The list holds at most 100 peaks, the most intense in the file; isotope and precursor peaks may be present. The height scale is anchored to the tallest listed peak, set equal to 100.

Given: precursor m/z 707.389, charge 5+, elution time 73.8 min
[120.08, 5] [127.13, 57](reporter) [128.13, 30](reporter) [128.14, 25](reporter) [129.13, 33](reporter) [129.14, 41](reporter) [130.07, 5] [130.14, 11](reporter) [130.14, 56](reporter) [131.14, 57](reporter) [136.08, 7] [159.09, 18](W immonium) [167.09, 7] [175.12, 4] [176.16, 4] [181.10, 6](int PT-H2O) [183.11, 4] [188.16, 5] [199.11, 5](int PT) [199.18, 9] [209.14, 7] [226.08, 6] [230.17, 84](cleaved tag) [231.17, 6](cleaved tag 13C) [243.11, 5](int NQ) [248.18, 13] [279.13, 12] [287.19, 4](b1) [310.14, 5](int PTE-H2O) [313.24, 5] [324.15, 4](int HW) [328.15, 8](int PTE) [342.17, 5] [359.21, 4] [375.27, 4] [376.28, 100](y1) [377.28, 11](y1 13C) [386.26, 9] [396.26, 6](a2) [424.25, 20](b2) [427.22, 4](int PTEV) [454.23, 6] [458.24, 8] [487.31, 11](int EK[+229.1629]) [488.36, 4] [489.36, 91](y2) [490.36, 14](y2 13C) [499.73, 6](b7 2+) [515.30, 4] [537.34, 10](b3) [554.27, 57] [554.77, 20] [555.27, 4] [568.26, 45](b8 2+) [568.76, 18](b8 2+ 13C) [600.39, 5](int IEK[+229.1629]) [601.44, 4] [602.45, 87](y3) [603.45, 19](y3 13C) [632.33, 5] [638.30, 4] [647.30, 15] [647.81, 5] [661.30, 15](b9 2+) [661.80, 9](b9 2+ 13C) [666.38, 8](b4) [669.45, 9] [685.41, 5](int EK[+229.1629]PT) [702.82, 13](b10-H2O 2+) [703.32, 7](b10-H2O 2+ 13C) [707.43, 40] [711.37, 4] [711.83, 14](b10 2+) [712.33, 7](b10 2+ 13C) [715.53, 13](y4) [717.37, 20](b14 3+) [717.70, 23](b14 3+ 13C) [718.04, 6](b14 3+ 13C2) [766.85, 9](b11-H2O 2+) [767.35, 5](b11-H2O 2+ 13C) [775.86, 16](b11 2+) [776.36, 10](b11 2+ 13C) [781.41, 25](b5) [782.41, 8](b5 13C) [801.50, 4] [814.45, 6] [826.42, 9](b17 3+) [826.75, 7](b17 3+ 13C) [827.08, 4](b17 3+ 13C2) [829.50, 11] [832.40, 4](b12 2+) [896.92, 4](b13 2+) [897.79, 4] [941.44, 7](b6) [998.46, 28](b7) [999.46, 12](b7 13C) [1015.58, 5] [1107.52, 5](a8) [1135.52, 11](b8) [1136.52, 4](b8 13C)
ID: [+229.1629]-GHIEDC[+57.0215]GHWTQIEK[+229.1629]PTEVNQILIK[+229.1629]
Confidence: very high
Modifications: a TMT 6/10/11-plex tag on the N-terminus, carbamidomethylation on C6, a TMT 6/10/11-plex tag on K14 and a TMT 6/10/11-plex tag on K24 | Elemental formula: C149[13C]12H257N38[15N]3O45S | Calculated mass: 3531.9117 Da | Cleavages seen: 19 of 23 | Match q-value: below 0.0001 | Protein's organism: Mus musculus | Precursor neutral mass: 3531.909 Da | Residues whose order the peaks leave open: P15-E17, V18-Q20

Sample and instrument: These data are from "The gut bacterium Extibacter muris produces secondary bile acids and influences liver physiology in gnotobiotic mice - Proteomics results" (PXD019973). Sample origin: Mus musculus. Sample details: material: liver. Peptides were produced with trypsin as the protease. Measurements were performed with Q Exactive HF as the instrument.